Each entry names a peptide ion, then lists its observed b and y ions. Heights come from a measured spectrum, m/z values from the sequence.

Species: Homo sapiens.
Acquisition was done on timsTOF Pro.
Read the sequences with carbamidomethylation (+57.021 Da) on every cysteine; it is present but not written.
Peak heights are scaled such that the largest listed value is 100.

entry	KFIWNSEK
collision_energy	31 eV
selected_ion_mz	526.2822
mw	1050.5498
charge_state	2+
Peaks
[276.171,40%] b_2
[363.187,36%] y_3
[389.255,28%] b_3
[477.230,38%] y_4
[575.334,50%] b_4
[663.310,80%] y_5
[689.377,36%] b_5
[776.394,100%] y_6
[776.409,46%] b_6
[905.452,28%] b_7
[923.462,98%] y_7
END

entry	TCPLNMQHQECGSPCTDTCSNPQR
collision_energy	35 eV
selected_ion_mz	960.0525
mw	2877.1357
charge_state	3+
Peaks
[262.086,60%] b_2
[400.230,100%] y_3
[472.222,46%] b_4
[668.274,25%] y_11^2
[711.790,57%] y_12^2
[728.792,39%] b_12^2
[772.308,55%] b_13^2
[862.384,47%] y_7
[900.850,23%] b_15^2
[1008.887,74%] b_17^2
[1017.397,81%] y_17^2
[1239.525,46%] b_10
[1309.036,58%] y_22^2
[1335.542,40%] y_11
END

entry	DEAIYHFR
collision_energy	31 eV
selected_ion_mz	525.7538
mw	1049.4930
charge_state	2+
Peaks
[245.077,5%] b_2
[322.187,36%] y_2
[459.246,61%] y_3
[622.310,100%] y_4
[735.394,57%] y_5
[806.431,45%] y_6
END

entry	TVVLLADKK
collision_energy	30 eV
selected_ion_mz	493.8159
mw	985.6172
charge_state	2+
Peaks
[201.123,19%] b_2
[275.208,34%] y_2
[300.192,17%] b_3
[390.235,28%] y_3
[413.276,3%] b_4
[461.272,45%] y_4
[526.360,12%] b_5
[574.356,52%] y_5
[687.440,86%] y_6
[786.508,100%] y_7
[885.577,10%] y_8
END

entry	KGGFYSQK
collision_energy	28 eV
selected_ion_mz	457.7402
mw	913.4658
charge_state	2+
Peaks
[390.214,65%] b_4
[525.267,43%] y_4
[672.335,39%] y_5
[729.357,67%] y_6
[768.367,100%] b_7
[786.378,83%] y_7
END

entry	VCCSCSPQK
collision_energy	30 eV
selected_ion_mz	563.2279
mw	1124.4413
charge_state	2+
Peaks
[260.106,55%] b_2
[275.171,80%] y_2
[372.224,77%] y_3
[459.256,81%] y_4
[619.287,48%] y_5
[706.319,100%] y_6
[866.349,87%] y_7
[1026.380,53%] y_8
END

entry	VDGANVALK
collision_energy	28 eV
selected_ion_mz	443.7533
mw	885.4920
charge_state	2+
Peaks
[331.234,28%] y_3
[343.161,91%] b_4
[457.204,51%] b_5
[544.345,38%] y_5
[615.382,56%] y_6
[627.310,38%] b_7
[672.404,62%] y_7
[787.431,100%] y_8
END

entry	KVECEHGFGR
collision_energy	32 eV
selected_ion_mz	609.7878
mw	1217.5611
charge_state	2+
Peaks
[379.209,61%] y_3
[436.230,61%] y_4
[573.289,66%] y_5
[646.286,65%] b_5
[783.345,21%] b_6
[862.362,34%] y_7
[991.405,100%] y_8
[1090.474,42%] y_9
END

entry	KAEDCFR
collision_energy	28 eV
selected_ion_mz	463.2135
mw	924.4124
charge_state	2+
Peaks
[322.187,59%] y_2
[482.218,59%] y_3
[597.245,61%] y_4
[726.288,100%] y_5
[797.325,85%] y_6
END